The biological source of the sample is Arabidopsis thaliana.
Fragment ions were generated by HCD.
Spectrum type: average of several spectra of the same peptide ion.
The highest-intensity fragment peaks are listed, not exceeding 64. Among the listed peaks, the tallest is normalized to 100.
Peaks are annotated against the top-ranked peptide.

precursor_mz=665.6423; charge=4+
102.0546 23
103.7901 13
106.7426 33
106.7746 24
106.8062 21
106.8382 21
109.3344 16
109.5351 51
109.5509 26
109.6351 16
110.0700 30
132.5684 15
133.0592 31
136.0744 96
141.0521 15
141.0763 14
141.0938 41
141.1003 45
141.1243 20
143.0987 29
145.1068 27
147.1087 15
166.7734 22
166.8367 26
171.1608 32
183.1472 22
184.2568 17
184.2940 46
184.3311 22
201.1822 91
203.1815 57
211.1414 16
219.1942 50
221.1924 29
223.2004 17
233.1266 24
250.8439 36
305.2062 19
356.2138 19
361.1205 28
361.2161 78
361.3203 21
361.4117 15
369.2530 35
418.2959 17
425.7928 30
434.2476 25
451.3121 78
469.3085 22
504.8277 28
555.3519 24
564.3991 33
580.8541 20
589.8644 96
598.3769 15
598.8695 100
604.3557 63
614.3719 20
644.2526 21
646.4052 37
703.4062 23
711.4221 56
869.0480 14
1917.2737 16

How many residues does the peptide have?
A total of 15 residues.

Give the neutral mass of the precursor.
The calculation (m/z − 1.00728) × 4 returns 2658.540 Da.

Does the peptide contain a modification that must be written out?
Yep: an iTRAQ 8-plex tag on the N-terminus, an iTRAQ 8-plex tag on K1 and an iTRAQ 8-plex tag on K15.

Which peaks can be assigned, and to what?
451.3121 y1 | 614.3719 y2 | 711.4221 y3 | 356.2138 y3^2+ | 369.2530 b1^2+ | 425.7928 b2^2+ | 469.3085 b3^2+ | 504.8277 b4^2+ | 555.3519 b5^2+ | 598.8695 b6^2+ | 589.8644 b6-H2O^2+ | 646.4052 b7-H2O^2+ | 102.0546 imm E | 136.0744 imm Y | 305.2062 cleaved tag

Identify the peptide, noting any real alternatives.
(+304.21)-K(+304.21)ISATSIYFESLPYK(+304.21) (99%)

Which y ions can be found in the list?
y1, y2 and y3.

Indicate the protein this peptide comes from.
Serine hydroxymethyltransferase 4 (SHM4, O23254), residues 146 to 160.

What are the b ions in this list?
b1, b2, b3, b4, b5 and b6.